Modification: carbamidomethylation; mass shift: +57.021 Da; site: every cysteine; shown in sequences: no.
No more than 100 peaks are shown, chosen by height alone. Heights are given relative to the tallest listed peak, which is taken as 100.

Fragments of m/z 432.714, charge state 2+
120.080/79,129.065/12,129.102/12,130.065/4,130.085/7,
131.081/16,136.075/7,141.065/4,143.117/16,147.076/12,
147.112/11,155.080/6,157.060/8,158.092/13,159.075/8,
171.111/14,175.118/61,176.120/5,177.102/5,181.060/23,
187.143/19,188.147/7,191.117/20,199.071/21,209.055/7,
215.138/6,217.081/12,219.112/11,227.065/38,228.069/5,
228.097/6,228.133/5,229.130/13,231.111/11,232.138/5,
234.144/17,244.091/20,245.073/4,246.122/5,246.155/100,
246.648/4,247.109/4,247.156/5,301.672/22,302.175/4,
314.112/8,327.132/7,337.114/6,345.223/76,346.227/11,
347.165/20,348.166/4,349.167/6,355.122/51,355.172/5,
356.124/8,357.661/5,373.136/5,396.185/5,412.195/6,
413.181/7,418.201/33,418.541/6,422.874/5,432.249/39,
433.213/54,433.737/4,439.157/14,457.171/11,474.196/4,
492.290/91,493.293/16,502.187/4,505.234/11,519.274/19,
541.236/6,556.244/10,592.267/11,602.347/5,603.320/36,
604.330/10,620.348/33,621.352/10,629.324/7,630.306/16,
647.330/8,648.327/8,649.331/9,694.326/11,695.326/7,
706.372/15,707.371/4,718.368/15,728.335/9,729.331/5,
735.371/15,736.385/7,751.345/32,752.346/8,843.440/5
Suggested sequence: EDQFVAR 99%
Formula: C37H57N11O13 | Cleavages seen: 6 of 6 | Source protein: Uso1_p115_head domain-containing protein (uso-1, G5EGG0) | Protein positions: 310-316 | Observed mass: 863.413 Da | Stretches of unproven order: none
Annotation: 120.080 -> F immonium; 143.117 -> internal VA-CO; 158.092 -> y_1-NH3; 171.111 -> internal VA; 175.118 -> y_1; 176.120 -> y_1 iso1; 217.081 -> a_2; 227.065 -> b_2-H2O; 228.069 -> b_2-H2O iso1; 229.130 -> y_2-NH3; 244.091 -> internal DQ; 245.073 -> b_2; 246.155 -> y_2; 246.648 -> y_4++; 247.156 -> y_2 iso1; 345.223 -> y_3; 346.227 -> y_3 iso1; 355.122 -> b_3-H2O; 356.124 -> b_3-H2O iso1; 373.136 -> b_3; 492.290 -> y_4; 493.293 -> y_4 iso1; 502.187 -> b_4-H2O; 603.320 -> y_5-NH3; 620.348 -> y_5; 621.352 -> y_5 iso1; 735.371 -> y_6

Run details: Sample from Caenorhabditis elegans. The sample: material: embryos; treatment: heat stress (26 °C); extract: GFP-Trap immunoprecipitation. Digested with trypsin. The fragmentation method was HCD, and the measurements were made on Orbitrap Exploris 480.